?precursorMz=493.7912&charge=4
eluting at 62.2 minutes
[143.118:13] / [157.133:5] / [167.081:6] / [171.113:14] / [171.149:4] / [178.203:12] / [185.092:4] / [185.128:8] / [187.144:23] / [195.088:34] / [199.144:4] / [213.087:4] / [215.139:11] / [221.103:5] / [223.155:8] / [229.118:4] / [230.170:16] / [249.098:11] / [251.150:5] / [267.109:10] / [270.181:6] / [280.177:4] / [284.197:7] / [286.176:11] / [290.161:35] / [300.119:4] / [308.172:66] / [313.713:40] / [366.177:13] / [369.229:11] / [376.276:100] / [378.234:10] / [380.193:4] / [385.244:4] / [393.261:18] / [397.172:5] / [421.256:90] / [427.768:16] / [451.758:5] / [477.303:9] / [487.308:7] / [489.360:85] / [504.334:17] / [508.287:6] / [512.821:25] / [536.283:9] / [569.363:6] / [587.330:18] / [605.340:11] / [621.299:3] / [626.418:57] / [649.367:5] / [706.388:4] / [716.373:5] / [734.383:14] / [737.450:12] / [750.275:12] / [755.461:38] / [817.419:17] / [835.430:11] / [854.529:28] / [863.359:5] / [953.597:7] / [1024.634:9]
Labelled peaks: 376.276 -> y1, 421.256 -> b4, 489.360 -> y2, 308.172 -> b3, 626.418 -> y3, 313.713 -> y3²⁺, 755.461 -> y4, 290.161 -> b3-H2O, 195.088 -> b2, 854.529 -> y5, 512.821 -> y7²⁺, 187.144 -> internal-TI-CO, 587.330 -> b6-H2O, 393.261 -> a4, 817.419 -> b8-H2O, 427.768 -> y5²⁺, 230.170 -> cleaved tag, 734.383 -> b7, 171.113 -> internal-GL, 143.118 -> internal-GL-CO, 366.177 -> internal-VEH, 737.450 -> y4-H2O, 605.340 -> b6, 215.139 -> internal-TI, 249.098 -> internal-EH-H2O, 835.430 -> b8, 286.176 -> internal-TIA, 369.229 -> y4-H2O²⁺, 378.234 -> y4²⁺, 267.109 -> internal-EH, 477.303 -> y6²⁺, 1024.634 -> y7, 185.128 -> internal-IA, 223.155 -> internal-HI-CO, 953.597 -> y6, 284.197 -> internal-GLL, 270.181 -> internal-AVV, 167.081 -> internal-PS-H2O, 569.363 -> y8²⁺, 157.133 -> internal-IA-CO, 716.373 -> b7-H2O, 251.150 -> internal-HI, 229.118 -> internal-VE, 171.149 -> internal-VV-CO, 280.177 -> a3, 199.144 -> internal-VV, 185.092 -> internal-PS, 385.244 -> internal-TIAV, 706.388 -> a7, 380.193 -> internal-EHI
Suggested sequence: HGLLPSETIAVVEHIK(tmt), probability 0.99
Chemical formula: C87[13C]4H151N22[15N]O25; Theoretical neutral mass: 1971.1356 Da; Precursor error: +0.0 ppm; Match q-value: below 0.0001; Source protein: Pyridoxal phosphate homeostasis protein (Plpbp, Q9Z2Y8); Taxon: Mus musculus; Order not fixed by the main ion series: H1-G2, P5-S6

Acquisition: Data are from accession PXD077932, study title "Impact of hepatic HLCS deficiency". The sample under study is from Mus musculus. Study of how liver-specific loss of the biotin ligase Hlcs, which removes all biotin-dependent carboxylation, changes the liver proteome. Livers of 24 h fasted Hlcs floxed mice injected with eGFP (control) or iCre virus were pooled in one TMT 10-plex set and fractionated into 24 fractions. Conditions of this sample: run type: fraction series; material: liver; genotype: Hlcs floxed; time: 24 h fasted; tmt mix: eGFP-injected control and iCre-injected Hlcs liver knockout; fraction: 13. Proteins were subjected to digestion with trypsin. Setup: Orbitrap Fusion Lumos, HCD.